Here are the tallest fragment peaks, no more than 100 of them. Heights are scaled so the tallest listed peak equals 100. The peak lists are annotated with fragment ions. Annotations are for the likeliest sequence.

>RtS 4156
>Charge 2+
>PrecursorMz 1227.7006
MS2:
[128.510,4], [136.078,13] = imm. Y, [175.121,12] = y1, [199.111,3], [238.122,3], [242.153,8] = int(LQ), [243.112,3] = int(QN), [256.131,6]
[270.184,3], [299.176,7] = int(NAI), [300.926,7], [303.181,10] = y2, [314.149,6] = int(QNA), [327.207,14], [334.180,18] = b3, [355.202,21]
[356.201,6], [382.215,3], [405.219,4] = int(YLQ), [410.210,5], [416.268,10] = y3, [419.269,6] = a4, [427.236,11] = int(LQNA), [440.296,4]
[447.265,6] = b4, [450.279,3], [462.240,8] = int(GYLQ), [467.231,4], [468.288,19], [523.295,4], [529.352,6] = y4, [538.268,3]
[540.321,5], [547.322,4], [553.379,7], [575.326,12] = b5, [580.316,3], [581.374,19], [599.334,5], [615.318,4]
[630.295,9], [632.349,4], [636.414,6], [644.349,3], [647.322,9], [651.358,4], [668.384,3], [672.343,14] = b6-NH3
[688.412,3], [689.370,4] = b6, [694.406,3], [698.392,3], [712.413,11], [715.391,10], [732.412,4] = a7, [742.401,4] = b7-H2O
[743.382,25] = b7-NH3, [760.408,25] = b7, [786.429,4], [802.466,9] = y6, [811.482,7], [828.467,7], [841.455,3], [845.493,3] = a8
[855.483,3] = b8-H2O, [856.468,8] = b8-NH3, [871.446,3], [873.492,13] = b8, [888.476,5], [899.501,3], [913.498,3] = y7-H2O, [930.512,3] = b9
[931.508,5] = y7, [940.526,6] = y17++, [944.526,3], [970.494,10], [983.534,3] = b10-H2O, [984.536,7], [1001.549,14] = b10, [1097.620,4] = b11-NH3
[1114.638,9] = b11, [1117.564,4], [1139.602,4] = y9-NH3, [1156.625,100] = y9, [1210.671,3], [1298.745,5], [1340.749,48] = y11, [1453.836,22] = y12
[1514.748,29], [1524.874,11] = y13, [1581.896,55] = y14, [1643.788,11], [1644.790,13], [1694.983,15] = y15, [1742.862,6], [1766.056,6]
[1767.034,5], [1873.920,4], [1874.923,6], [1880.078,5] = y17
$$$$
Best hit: IGYLQNAIGAILAPQESWLLQR
Match confidence: firm, 99%
Also possible: none in contention
Formula: C113H180N30O31
Mass error: +17.7 ppm
Explained intensity: 60%
Cleavages seen: 16 of 21
Order not shown by the fragments: I1-Y3, L12-A13, P14-Q15, S17-W18

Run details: Sample details: material: bacterial cells; medium: meat simulation medium; time: exponential growth phase. Cleavage enzyme: trypsin. Instrument: Q Exactive HF-X, HCD.